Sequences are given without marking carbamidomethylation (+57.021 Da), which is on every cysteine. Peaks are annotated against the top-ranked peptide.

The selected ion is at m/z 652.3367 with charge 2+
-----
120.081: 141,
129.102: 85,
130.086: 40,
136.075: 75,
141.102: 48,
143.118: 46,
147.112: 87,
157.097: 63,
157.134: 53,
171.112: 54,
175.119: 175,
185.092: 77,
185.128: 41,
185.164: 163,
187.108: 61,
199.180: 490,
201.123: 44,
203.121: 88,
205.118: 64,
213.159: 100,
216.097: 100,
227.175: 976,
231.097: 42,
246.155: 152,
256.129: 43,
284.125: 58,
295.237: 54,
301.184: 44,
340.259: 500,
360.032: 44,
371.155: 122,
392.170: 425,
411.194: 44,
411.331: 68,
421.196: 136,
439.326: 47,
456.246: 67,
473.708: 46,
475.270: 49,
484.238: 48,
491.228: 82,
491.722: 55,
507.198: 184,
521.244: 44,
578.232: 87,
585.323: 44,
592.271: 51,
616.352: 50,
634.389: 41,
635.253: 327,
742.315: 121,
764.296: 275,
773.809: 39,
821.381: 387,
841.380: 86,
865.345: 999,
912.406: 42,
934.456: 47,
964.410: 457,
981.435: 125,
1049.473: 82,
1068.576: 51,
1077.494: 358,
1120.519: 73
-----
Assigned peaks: {"175.119": "y1 +R", "392.170": "y3 +GC", "507.198": "y4 +N[Deamidated]", "578.232": "y5 +A", "635.253": "y6 +G", "764.296": "y7 +E", "865.345": "y8 +T", "964.410": "y9 +V", "1077.494": "y10 +L", "227.175": "b2 +LL", "340.259": "b3 +L", "439.326": "b4 +V", "473.708": "y9-H2O(2+)", "199.180": "a2", "411.331": "a4", "185.164": "internal LV-CO", "201.123": "internal VT", "213.159": "internal LV", "231.097": "internal TE"}
Match: LLLVTEGAN[Deamidated]GCR (99%)
Modified residues: deamidation on N9
Molecular formula: C54H94N16O19S
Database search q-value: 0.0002
Order not fixed by the main ion series: G10-C11

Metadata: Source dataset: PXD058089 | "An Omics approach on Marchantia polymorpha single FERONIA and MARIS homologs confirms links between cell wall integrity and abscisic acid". The sample material stems from Marchantia polymorpha. Proteins were cut into peptides with trypsin. For these measurements the instrument was Q Exactive Plus and fragmentation was done by HCD.